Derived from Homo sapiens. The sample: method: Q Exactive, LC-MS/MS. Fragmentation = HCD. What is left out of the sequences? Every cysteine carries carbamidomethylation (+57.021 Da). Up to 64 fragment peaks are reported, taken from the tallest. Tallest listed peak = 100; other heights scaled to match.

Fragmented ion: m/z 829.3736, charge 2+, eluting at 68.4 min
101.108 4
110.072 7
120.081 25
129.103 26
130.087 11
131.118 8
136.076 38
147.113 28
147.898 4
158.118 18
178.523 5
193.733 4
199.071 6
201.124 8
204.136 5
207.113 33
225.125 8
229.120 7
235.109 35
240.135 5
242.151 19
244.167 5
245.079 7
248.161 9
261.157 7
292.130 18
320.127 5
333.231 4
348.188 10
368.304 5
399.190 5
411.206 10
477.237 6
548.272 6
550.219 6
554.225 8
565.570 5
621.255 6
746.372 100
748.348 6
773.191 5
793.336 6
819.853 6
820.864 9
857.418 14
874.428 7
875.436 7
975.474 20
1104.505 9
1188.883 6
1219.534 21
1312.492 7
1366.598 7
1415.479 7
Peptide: YAGFDETQPTAESGGK, probability 99%
Theoretical neutral mass: 1656.7267 Da | Intensity explained: 69% | Protein: Phosphoserine phosphatase (PSPH, P78330) | Protein positions: 143-158 | Protein's organism: Homo sapiens | Stretches of unproven order: Y1-A2, P9-T10
Identified fragments:
101.11 imm K
120.08 imm F
129.10 y1-H2O
130.09 y1-NH3
136.08 imm Y
147.11 y1
204.14 y2
207.11 a2
235.11 b2
245.08 int. DE
261.16 y3
292.13 b3
320.13 int. GFD
348.19 y4
399.19 int. PTAE
477.24 y5
548.27 y6
554.23 b5
746.37 y8
820.86 prec-NH3++
874.43 y9
875.44 y9 isotope
975.47 y10
1104.51 y11
1219.53 y12
1366.60 y13